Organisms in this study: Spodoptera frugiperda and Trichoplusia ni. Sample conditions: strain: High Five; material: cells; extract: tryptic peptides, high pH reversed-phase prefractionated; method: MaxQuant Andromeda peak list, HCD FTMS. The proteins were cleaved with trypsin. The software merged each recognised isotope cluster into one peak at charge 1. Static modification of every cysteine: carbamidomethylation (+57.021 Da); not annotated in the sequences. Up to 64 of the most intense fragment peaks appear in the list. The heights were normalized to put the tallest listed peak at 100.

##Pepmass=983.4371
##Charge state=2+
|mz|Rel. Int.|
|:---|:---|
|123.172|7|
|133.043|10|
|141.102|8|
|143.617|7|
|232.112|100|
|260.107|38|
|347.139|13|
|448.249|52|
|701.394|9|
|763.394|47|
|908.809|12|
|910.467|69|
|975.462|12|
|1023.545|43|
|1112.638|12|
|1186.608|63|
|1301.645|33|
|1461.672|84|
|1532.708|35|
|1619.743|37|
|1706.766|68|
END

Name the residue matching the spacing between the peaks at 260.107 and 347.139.
It works out to 87.032, which fits serine (S) (residue mass 87.032).

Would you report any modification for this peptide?
No modification to report.

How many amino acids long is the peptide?
Its length is 17 residues.

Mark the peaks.
448.249 y4, 763.394 y7, 910.467 y8, 1023.545 y9, 1186.608 y10, 1301.645 y11, 1461.672 y12, 1532.708 y13, 1619.743 y14, 1706.766 y15, 260.107 b2, 347.139 b3, 133.043 a1, 232.112 a2

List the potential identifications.
CVSSACDYLFSIDSVSR
Certainty: 99%
Alternative assignments: none

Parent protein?
procollagen-lysine 5-dioxygenase (LOC113495745, A0A7E5VQ53, Trichoplusia ni), residues 396 to 412.

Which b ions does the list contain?
b2 and b3.

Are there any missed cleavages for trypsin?
None present.